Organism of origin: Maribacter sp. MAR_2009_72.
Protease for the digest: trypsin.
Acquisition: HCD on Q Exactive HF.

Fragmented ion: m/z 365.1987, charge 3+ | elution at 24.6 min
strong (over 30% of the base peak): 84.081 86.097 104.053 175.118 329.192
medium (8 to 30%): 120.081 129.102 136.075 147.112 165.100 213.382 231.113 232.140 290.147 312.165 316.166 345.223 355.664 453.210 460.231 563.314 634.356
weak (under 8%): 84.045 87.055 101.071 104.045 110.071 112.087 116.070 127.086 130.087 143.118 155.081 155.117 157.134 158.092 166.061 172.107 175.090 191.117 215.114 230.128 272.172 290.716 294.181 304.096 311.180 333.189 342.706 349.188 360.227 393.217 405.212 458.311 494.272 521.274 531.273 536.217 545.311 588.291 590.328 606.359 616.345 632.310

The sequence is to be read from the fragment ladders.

Neutral precursor mass: 1092.574 Da, from m/z 365.1987 at charge 3+.

Start at 19.018 (water plus a proton) and follow the y series from the C-terminus:
y1 175.118: +156.100 = R
y2 232.140: +57.022 = G
y3 329.192: +97.052 = P
y4 460.231: +131.039 = M
y5 531.273: +71.042 = A
y6 588.291: +57.018 = G
Subtracting the last y ion from MH+: 505.29 = a gap, not read here

b series, reading in from the N-terminus, initial value a proton (1.007):
b? 563.314: +562.307 = a gap, not read here
b? 634.356: +71.042 = A

The steps fix [505.29]GAMPGR, where a mass stands for residues that they leave open.

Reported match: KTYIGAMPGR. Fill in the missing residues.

KTYI accounts for the 505.29 gap (calc. 505.290).
Whole peptide: calculated 1092.575 Da, measured 1092.574.

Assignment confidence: high
Labelled peaks: 84.081 -> imm K-NH3, 86.097 -> imm L/I, 104.053 -> imm M, 112.087 -> imm R-NH3, 127.086 -> internal PG-CO, 136.075 -> imm Y, 155.081 -> internal PG, 158.092 -> y1-NH3, 165.100 -> y3^2, 175.118 -> y1, 215.114 -> y2-NH3, 232.140 -> y2, 311.180 -> y3-H2O, 312.165 -> y3-NH3, 329.192 -> y3, 405.212 -> internal YIGA, 460.231 -> y4, 531.273 -> y5, 545.311 -> b5-H2O, 563.314 -> b5, 588.291 -> y6, 606.359 -> a6, 616.345 -> b6-H2O, 634.356 -> b6